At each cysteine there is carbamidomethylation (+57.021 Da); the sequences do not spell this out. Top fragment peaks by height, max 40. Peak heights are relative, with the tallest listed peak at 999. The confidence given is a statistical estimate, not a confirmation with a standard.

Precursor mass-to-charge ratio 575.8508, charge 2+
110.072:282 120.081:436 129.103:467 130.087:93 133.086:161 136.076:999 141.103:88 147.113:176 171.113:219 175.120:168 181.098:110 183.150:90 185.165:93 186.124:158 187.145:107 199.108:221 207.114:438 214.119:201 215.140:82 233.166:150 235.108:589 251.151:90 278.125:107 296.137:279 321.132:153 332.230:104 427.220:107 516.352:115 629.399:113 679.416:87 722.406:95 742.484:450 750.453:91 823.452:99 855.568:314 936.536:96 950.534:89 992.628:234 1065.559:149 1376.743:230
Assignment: ASHLLEVLLR - 0.99
Modified residues: none
Error: +0.0 ppm
Share of listed intensity explained: 23%
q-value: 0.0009
Measured neutral mass: 1149.687 Da
Ion assignments: y1 = 175.120, y5 = 629.399, y6 = 742.484, y7 = 855.568, y8 = 992.628, b3 = 296.137, b3-H2O = 278.125, immonium H = 110.072

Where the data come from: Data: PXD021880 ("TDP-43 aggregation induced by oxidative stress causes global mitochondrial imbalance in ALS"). Organism(s): Mus musculus. The proteins had been digested by trypsin. Data acquired on Q Exactive HF. Multiply charged fragments may be listed at their singly charged m/z, since the data were charge-deconvoluted.